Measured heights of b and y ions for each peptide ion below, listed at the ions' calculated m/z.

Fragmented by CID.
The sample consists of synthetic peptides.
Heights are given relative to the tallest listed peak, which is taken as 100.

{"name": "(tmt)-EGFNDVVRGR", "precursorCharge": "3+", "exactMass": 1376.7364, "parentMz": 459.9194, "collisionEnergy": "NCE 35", "Mz": [891.441, 792.373, 677.346, 602.320, 586.378, 573.809, 563.303, 510.273, 487.310, 416.234, 408.228, 388.242, 359.213, 351.206, 293.693, 244.159, 232.140, 175.119], "int": [2, 41, 4, 7, 2, 5, 9, 8, 3, 8, 1, 2, 4, 3, 100, 2, 4, 3], "ann": ["b6", "b5", "b4", "b9(2+)", "y5", "b8(2+)", "b3", "y9(2+)", "y4", "b2", "y7(2+)", "y3", "b1", "y6(2+)", "y5(2+)", "y4(2+)", "y2", "y1"]}

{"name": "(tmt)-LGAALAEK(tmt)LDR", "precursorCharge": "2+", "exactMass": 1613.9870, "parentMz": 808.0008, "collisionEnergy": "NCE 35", "Mz": [1440.883, 1272.747, 1215.726, 1144.689, 1073.652, 960.568, 889.530, 855.514, 760.488, 726.471, 720.945, 663.431, 655.434, 636.877, 608.367, 606.889, 542.350, 537.329, 480.787, 471.313, 403.230, 400.276, 343.254], "int": [43, 21, 5, 10, 13, 15, 4, 15, 25, 17, 100, 11, 14, 9, 2, 7, 20, 1, 1, 13, 2, 7, 19], "ann": ["b10", "y10", "y9", "y8", "y7", "y6", "y5", "b7", "y4", "b6", "b10(2+)", "b9(2+)", "b5", "y10(2+)", "y9(2+)", "b8(2+)", "b4", "y7(2+)", "y6(2+)", "b3", "y3", "b2", "b1"]}

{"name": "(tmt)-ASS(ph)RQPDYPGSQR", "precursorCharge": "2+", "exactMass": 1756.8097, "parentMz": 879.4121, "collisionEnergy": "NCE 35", "Mz": [1214.540, 1203.587, 1051.477, 1047.485, 936.450, 919.427, 839.397, 822.374, 792.356, 729.312, 711.339, 707.347, 656.300, 607.774, 602.297, 544.284, 526.242, 468.729, 411.691, 388.239], "int": [5, 3, 57, 3, 2, 8, 30, 22, 3, 1, 2, 100, 1, 1, 1, 9, 3, 2, 1, 1], "ann": ["b8", "y10", "b7", "y9", "b6", "y8", "b5", "y7", "b12(2+)", "y12(2+)", "b4", "y6", "b9(2+)", "b8(2+)", "y10(2+)", "y5", "b7(2+)", "b6(2+)", "y7(2+)", "b2"]}

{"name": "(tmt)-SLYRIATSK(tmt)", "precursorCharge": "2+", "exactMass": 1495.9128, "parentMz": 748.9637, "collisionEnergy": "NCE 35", "Mz": [1180.725, 1121.652, 1067.641, 1034.620, 933.572, 904.578, 862.535, 635.393, 593.350, 590.866, 564.355, 561.329, 534.324, 517.813, 463.308, 430.286, 376.276, 375.229, 317.202], "int": [19, 33, 30, 19, 22, 19, 19, 100, 48, 30, 56, 15, 22, 4, 48, 48, 93, 7, 26], "ann": ["y8", "b8", "y7", "b7", "b6", "y6", "b5", "y4", "b3", "y8(2+)", "y3", "b8(2+)", "y7(2+)", "b7(2+)", "y2", "b2", "y1", "b4(2+)", "b1"]}

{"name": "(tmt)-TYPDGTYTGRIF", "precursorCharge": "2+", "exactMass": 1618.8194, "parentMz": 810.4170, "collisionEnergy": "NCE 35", "Mz": [1289.616, 1185.562, 1128.541, 1126.553, 1029.500, 1027.493, 914.473, 864.430, 857.452, 763.382, 756.404, 727.878, 706.361, 671.335, 645.312, 593.341, 591.334, 494.281, 492.293, 331.218], "int": [12, 2, 3, 32, 2, 7, 100, 6, 1, 2, 3, 11, 85, 46, 3, 2, 1, 18, 2, 10], "ann": ["y11", "b9", "b8", "y10", "y9", "b7", "y8", "b6", "y7", "b5", "y6", "b11(2+)", "b4", "b10(2+)", "y11(2+)", "y5", "b3", "b2", "y4", "b1"]}

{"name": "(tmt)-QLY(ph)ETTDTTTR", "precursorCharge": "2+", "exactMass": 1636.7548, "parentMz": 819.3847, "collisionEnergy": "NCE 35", "Mz": [1463.650, 1362.603, 1280.541, 1261.555, 1167.457, 1160.507, 1045.480, 944.433, 924.427, 843.385, 795.384, 714.343, 694.337, 593.289, 478.262, 471.313, 398.196, 377.214, 358.229, 297.148, 276.167], "int": [7, 1, 26, 6, 12, 100, 4, 5, 7, 20, 21, 13, 14, 14, 89, 14, 1, 5, 23, 1, 4], "ann": ["b10", "b9", "y10", "b8", "y9", "b7", "b6", "b5", "y8", "b4", "y7", "b3", "y6", "y5", "y4", "b2", "y7(2+)", "y3", "b1", "y5(2+)", "y2"]}

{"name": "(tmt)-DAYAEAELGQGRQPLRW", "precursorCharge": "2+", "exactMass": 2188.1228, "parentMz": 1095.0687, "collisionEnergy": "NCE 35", "Mz": [1828.939, 1618.802, 1490.744, 1410.760, 1334.643, 1277.621, 1210.680, 1149.562, 993.024, 979.457, 922.974, 914.973, 912.516, 887.455, 850.414, 809.905, 805.924, 779.377, 745.875, 705.884, 699.394, 650.335, 605.844, 579.298, 571.335, 416.234, 345.197], "int": [2, 3, 5, 8, 1, 2, 10, 2, 37, 24, 100, 7, 2, 2, 8, 2, 1, 17, 1, 8, 4, 8, 4, 8, 6, 4, 4], "ann": ["b15", "b13", "b12", "y12", "b11", "b10", "y10", "b9", "b16(2+)", "b7", "y16(2+)", "b15(2+)", "y7", "y15(2+)", "b6", "b13(2+)", "y14(2+)", "b5", "b12(2+)", "y12(2+)", "y5", "b4", "y10(2+)", "b3", "y4", "b2", "b1"]}

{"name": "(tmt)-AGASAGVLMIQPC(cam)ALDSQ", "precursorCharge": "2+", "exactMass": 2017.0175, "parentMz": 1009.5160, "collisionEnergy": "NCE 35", "Mz": [1669.897, 1556.813, 1431.697, 1275.607, 1228.692, 1162.523, 1100.634, 1031.483, 987.549, 918.399, 856.509, 790.340, 743.425, 644.357, 587.335, 516.298, 462.219, 429.266], "int": [2, 2, 2, 12, 73, 16, 100, 9, 16, 76, 19, 71, 17, 4, 2, 2, 1, 1], "ann": ["b15", "b14", "y13", "y11", "b11", "y10", "b10", "y9", "b9", "y8", "b8", "y7", "b7", "b6", "b5", "b4", "y4", "b3"]}